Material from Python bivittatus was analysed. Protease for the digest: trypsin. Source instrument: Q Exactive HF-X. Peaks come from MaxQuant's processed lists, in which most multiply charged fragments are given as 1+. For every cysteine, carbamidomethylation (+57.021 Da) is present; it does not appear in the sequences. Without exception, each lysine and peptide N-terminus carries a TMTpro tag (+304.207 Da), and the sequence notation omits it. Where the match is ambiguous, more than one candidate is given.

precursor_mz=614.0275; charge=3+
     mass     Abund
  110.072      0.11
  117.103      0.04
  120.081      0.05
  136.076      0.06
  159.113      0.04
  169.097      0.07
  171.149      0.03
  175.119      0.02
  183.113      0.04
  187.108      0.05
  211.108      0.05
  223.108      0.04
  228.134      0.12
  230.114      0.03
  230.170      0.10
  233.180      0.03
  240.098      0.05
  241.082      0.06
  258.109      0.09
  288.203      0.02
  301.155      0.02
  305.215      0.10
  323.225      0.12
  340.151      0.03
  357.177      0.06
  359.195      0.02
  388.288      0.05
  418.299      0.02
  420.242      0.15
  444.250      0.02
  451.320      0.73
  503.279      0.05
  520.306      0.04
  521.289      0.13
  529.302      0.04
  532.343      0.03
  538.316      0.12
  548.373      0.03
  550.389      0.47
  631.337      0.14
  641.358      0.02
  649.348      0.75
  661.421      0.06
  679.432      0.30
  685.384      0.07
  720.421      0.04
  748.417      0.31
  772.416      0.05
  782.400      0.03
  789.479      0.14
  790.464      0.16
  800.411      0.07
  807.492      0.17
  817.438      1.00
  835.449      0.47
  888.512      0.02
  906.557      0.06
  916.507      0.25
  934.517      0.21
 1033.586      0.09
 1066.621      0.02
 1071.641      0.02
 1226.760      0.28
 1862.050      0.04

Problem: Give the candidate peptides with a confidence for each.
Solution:
1. DTQVSVVQEVK [99%]

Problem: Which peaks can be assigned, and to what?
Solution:
159.113	internal VS-CO
169.097	internal VS-H2O
187.108	internal VS
228.134	internal QV
230.114	internal TQ
240.098	internal QE-H2O
258.109	internal QE
305.215	intact tag
357.177	internal VQE
420.242	b1
451.320	y1
503.279	b2-H2O
521.289	b2
538.316	y7-NH3(2+)
550.389	y2
631.337	b3-H2O
649.348	b3
661.421	y3-H2O
679.432	y3
720.421	a4
748.417	b4
789.479	y4-H2O
790.464	y4-NH3
807.492	y4
817.438	b5-H2O
835.449	b5
906.557	y5
916.507	b6-H2O
934.517	b6
1033.586	b7

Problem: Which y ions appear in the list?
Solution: y1, y2, y3, y4 and y5.